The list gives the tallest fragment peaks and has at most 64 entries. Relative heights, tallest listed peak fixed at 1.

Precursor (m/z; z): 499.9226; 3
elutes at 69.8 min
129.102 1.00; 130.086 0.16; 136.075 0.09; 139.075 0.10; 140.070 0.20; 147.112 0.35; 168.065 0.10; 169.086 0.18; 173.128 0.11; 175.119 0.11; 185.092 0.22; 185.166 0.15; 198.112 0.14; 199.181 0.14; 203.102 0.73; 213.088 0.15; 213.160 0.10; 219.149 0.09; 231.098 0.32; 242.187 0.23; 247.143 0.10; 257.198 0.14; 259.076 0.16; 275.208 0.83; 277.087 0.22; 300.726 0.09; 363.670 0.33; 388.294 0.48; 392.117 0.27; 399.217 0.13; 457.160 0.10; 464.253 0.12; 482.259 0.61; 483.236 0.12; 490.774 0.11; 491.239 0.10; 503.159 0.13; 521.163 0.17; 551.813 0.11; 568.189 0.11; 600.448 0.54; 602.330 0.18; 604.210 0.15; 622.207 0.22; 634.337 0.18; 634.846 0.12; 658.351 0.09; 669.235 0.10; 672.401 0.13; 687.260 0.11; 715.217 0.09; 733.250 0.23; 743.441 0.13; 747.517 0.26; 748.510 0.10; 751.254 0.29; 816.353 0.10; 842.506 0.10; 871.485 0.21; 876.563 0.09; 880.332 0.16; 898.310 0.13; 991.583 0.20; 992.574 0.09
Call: TEM(ox)EN(deam)EFVLIKK [99%]
Theoretical neutral mass: 1496.7432 Da | Precursor error: +1.8 ppm | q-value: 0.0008 | Species: Homo sapiens | Residues the ladder does not order: T1-E2, M3-E4, V8-L9
Assignments:
129.102,y1-H2O
275.208,y2
203.102,a2
600.448,y5
388.294,y3
147.112,y1
231.098,b2
751.254,b6
747.517,y6
622.207,b5
991.583,y8
634.337,y10++
130.086,y1-NH3
213.088,b2-H2O
257.198,y2-H2O
898.310,b7
551.813,y9-H2O++
300.726,y5++
876.563,y7

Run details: In terms of species, the sample is from Homo sapiens. Experimental condition: strain: Caco2; material: cell lysate immunoprecipitate. The digest was prepared with trypsin. The instrument in this experiment was Q Exactive HF; ions were fragmented by HCD.